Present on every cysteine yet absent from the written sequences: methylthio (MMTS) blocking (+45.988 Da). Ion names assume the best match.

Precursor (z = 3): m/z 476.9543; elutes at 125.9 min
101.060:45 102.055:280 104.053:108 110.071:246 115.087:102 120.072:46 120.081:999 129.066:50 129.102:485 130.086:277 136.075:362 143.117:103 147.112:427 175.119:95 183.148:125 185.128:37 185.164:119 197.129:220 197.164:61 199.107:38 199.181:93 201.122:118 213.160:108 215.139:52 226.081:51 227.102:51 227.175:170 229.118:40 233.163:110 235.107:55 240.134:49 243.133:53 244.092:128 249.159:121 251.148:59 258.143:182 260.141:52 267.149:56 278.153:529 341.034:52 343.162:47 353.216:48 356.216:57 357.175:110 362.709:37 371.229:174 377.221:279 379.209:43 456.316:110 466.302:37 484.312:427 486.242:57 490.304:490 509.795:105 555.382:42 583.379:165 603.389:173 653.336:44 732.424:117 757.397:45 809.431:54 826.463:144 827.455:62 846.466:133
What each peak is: 102.055: immonium E | 104.053: immonium M | 129.102: y1-H2O | 130.086: y1-NH3 | 147.112: y1 | 185.164: int IV-CO | 199.181: int LI-CO | 213.160: int IV | 215.139: int EL-CO | 226.081: int NE-H2O | 227.175: int LI | 240.134: b2-H2O | 243.133: int EL | 244.092: int NE | 258.143: b2 | 260.141: y2-H2O | 278.153: y2 | 343.162: int VNE | 353.216: b3-H2O | 356.216: int ELI | 357.175: int NEI | 371.229: b3 | 377.221: y3 | 456.316: a4 | 466.302: b4-H2O | 484.312: b4 | 490.304: y4 | 555.382: a5 | 583.379: b5 | 603.389: y5 | 732.424: y6 | 809.431: b7-NH3 | 826.463: b7 | 846.466: y7
ID: KELIVNEILVMK
Match confidence: 99%
Elemental formula: C65H117N15O18S | Calculated mass: 1427.8422 Da | Precursor mass error: -0.8 ppm | Explained intensity: 62% | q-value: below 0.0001 | Source protein: Serine/threonine-protein kinase CLA4 (CLA4, P48562) | Residues: 604-615 | Species: Saccharomyces cerevisiae | Neutral mass: 1427.841 Da | Residues whose order the peaks leave open: K1-E2

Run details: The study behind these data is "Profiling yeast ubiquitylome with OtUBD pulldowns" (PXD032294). The biological source of the sample is Saccharomyces cerevisiae. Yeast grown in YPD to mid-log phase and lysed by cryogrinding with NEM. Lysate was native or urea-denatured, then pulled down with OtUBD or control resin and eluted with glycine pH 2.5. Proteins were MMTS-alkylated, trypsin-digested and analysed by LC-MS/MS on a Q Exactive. Conditions of this sample: material: whole cell lysate, affinity pulldown eluate; medium: YPD; time: mid-exponential phase. Proteolysis was carried out with trypsin. Data were collected on Q Exactive.